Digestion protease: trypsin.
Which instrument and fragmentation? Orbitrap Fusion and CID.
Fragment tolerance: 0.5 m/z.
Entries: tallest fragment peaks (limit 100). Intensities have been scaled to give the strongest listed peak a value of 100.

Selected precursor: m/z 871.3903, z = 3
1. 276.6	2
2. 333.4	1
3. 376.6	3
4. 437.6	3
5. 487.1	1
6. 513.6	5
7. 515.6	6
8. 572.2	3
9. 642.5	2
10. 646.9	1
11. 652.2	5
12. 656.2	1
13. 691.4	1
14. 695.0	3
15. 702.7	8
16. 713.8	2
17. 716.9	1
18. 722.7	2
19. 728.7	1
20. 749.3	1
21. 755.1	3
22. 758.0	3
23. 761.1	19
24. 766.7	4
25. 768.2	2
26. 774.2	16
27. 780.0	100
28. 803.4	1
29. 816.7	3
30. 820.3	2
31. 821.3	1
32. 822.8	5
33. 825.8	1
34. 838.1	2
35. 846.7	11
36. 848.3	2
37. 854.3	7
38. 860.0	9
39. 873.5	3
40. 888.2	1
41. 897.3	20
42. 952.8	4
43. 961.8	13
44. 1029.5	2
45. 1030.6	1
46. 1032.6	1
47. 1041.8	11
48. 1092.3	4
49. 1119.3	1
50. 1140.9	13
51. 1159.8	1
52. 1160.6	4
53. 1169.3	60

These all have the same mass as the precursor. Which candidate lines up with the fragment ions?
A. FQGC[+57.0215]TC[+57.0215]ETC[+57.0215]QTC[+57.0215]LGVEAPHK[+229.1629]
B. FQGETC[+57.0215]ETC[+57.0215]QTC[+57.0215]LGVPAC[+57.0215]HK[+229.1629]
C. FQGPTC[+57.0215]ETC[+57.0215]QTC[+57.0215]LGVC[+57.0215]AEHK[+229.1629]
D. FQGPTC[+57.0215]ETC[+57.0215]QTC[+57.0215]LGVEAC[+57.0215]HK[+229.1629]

Option C, FQGPTC[+57.0215]ETC[+57.0215]QTC[+57.0215]LGVC[+57.0215]AEHK[+229.1629].

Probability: 0.99
Assignments: 276.6 [b2], 376.6 [y1], 437.6 [y5^2], 513.6 [y2], 515.6 [y7^2], 572.2 [y8^2], 642.5 [y3], 652.2 [y9^2], 695.0 [y15^3], 702.7 [y10^2], 713.8 [y4], 761.1 [y17^3], 766.7 [y11^2], 774.2 [y18-18^3], 780.0 [y18^3], 822.8 [y19^3], 846.7 [y12^2], 873.5 [y5], 897.3 [y13^2], 952.8 [y14-18^2], 961.8 [y14^2], 1041.8 [y15^2 or b18-18^2], 1092.3 [y16^2], 1140.9 [y17^2], 1169.3 [y18^2]